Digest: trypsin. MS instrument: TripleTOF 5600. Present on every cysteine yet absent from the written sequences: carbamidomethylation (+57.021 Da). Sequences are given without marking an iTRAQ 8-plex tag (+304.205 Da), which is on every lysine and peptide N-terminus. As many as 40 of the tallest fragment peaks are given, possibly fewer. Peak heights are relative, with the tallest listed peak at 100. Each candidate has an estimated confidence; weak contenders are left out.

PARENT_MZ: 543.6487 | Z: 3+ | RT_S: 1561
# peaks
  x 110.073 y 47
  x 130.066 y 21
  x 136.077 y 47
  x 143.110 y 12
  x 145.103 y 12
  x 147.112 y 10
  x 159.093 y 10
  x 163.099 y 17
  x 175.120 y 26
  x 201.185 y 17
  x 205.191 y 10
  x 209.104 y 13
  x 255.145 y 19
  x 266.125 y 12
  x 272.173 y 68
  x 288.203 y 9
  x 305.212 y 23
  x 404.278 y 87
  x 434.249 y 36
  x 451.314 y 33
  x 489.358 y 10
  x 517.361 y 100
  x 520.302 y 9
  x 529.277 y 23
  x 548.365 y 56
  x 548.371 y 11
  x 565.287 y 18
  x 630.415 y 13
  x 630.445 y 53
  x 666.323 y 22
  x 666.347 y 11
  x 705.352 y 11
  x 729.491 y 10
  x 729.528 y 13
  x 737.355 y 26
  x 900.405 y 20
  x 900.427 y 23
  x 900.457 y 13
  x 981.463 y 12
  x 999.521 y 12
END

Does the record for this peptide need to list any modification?
No, none.

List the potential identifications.
VLIVYAHQEPR
Match probability: 99%

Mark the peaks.
110.073 [immonium H], 136.077 [immonium Y], 175.120 [y1], 209.104 [int AH], 255.145 [y2-17], 266.125 [int HQ], 272.173 [y2], 305.212 [cleaved tag], 404.278 [b1], 489.358 [a2], 517.361 [b2], 529.277 [y4], 630.445 [b3], 666.323 [y5], 729.528 [b4], 737.355 [y6], 900.427 [y7]

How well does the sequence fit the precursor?
The theoretical value, m/z 543.6524, yields a relative error of -6.8 ppm.

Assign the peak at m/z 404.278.
The peak at m/z 404.278 is the ion b1, which here means the first residue (V), charge 1+.

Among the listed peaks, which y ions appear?
y1, y2, y4, y5, y6 and y7.

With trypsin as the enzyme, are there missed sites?
None present.